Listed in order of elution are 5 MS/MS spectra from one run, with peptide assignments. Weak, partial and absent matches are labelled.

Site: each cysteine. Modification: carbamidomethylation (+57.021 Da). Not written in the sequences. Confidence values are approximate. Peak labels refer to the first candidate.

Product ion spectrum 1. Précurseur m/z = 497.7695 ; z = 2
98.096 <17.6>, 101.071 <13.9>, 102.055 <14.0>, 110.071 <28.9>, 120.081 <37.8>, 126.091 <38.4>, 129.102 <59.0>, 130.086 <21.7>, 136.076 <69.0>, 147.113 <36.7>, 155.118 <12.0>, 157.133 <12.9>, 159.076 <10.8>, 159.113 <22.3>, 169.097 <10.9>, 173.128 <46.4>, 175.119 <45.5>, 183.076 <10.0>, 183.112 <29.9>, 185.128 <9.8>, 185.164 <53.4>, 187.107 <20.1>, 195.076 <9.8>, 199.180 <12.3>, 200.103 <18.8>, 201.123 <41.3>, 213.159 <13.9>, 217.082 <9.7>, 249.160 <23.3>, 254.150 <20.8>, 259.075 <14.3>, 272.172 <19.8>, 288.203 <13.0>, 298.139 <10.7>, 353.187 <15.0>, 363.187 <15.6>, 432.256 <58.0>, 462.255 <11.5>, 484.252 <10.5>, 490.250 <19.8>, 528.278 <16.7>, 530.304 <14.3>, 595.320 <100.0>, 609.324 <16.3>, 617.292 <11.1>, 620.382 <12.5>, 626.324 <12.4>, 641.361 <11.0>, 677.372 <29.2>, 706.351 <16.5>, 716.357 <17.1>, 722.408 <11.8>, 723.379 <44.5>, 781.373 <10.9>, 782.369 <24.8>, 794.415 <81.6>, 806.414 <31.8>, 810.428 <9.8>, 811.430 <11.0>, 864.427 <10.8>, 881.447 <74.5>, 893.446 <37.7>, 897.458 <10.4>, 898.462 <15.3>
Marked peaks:
120.081  Imm-F
173.128  a2
175.119  y1
183.112  b2-H2O
201.123  b2
254.150  b3-H2O
288.203  y2
353.187  y6-H2O++
706.351  y6-NH3
723.379  y6
794.415  y7
864.427  y8-NH3
881.447  y8
Sequence: ISASFSNLR (0.45); else LSAPEAGPPR (0.40)

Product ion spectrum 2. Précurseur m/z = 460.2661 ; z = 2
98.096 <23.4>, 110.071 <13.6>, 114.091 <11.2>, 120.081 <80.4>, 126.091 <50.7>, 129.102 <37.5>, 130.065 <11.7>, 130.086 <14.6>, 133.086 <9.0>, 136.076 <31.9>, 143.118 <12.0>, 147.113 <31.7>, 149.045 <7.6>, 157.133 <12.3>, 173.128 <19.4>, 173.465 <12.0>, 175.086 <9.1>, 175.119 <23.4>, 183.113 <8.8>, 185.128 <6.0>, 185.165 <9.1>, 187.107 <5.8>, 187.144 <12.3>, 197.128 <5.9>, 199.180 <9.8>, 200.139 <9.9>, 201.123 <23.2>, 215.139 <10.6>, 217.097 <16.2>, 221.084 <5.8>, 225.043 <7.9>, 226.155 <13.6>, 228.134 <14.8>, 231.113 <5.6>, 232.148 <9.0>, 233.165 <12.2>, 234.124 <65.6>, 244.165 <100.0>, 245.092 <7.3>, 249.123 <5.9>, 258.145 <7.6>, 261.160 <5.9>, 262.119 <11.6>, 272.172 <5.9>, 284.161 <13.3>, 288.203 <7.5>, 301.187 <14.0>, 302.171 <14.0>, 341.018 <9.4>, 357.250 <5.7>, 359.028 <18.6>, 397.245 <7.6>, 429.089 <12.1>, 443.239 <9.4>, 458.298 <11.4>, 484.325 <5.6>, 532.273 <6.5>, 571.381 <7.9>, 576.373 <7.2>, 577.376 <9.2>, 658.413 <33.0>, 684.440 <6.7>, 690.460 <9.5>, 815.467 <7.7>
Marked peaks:
120.081  Imm-F
129.102  y1-H2O
130.086  y1-NH3
147.113  y1
226.155  y2-H2O
234.124  a2
244.165  y2
245.092  b2-NH3
262.119  b2
284.161  internal SIT-H2O
302.171  internal SIT
357.250  y3
458.298  y4
571.381  y5
658.413  y6
Sequence: FNSITIPK (0.95)
Mods: none | Error: +0.2 ppm

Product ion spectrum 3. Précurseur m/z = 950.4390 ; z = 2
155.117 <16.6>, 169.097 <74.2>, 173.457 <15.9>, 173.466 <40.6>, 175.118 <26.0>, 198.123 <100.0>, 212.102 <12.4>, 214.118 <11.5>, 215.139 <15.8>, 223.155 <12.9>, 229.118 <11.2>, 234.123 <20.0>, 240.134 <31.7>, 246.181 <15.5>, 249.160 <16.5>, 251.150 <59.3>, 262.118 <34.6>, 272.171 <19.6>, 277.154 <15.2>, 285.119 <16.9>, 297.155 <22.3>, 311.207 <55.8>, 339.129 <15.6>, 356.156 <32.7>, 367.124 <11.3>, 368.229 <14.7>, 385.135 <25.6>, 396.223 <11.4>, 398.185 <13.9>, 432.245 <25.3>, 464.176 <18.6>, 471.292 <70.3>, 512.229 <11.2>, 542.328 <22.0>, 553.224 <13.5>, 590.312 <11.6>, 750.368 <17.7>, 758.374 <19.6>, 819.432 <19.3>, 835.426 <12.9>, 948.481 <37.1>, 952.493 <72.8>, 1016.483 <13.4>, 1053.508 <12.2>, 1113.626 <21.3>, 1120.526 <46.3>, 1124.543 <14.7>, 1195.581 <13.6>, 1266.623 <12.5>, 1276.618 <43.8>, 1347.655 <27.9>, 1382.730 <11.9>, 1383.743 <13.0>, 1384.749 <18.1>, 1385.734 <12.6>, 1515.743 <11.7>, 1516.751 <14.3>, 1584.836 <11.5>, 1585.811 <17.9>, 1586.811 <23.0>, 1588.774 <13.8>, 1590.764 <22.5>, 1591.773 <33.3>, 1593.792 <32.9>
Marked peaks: none
Sequence: not identified

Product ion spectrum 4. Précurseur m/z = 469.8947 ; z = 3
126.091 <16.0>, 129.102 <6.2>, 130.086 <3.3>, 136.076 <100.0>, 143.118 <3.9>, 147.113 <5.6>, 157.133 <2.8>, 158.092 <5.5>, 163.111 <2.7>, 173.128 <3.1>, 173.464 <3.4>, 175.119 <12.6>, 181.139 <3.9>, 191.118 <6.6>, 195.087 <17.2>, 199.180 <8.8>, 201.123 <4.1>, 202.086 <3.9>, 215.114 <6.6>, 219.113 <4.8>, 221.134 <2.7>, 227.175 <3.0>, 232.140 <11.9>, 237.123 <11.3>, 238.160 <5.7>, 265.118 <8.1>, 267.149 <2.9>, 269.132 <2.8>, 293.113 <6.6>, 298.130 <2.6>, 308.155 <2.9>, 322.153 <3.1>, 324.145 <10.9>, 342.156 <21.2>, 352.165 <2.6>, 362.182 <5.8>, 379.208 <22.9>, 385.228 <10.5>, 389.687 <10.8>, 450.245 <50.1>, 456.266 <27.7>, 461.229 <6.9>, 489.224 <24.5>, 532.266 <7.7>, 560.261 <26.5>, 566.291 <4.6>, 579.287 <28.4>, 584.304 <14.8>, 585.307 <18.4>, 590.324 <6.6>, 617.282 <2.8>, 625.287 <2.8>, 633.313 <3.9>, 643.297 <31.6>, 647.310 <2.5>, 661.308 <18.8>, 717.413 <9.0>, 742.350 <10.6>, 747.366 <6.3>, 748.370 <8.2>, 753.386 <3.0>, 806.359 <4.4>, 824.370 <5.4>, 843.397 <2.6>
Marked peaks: none
Sequence: unassigned

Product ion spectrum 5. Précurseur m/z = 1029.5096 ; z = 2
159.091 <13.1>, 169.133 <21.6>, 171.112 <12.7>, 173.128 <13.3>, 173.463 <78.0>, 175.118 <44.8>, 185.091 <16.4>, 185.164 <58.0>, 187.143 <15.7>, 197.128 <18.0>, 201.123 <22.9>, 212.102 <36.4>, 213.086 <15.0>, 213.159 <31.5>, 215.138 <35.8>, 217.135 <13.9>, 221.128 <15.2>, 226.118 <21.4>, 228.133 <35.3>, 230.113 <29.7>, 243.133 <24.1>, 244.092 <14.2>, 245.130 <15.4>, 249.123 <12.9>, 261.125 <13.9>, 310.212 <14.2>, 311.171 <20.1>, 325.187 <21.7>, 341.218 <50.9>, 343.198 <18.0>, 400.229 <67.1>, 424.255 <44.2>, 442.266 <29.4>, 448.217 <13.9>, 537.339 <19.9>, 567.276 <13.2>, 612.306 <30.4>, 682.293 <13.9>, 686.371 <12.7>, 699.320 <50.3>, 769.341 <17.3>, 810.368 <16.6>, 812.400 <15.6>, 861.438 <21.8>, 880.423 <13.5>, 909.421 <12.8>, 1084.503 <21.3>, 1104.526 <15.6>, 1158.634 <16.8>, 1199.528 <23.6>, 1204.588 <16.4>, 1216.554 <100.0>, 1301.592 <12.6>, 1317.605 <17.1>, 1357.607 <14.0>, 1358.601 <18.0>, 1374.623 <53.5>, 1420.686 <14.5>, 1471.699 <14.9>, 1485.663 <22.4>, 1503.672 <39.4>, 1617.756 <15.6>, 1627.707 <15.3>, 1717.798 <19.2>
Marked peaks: none
Sequence: none found

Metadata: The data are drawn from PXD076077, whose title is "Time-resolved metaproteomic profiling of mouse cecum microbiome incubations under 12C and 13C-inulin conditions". Mouse cecal microbial communities were incubated anaerobically in diluted medium with inulin, either unlabeled or uniformly 13C-labeled, to trace substrate assimilation into proteins by proteomic stable isotope probing. Samples were taken over a 24-hour time course (0–24 h) with biological replicates and analysed by label-free metaproteomics. Digestion was done with trypsin. Fragmentation by HCD; spectra measured on Orbitrap Fusion.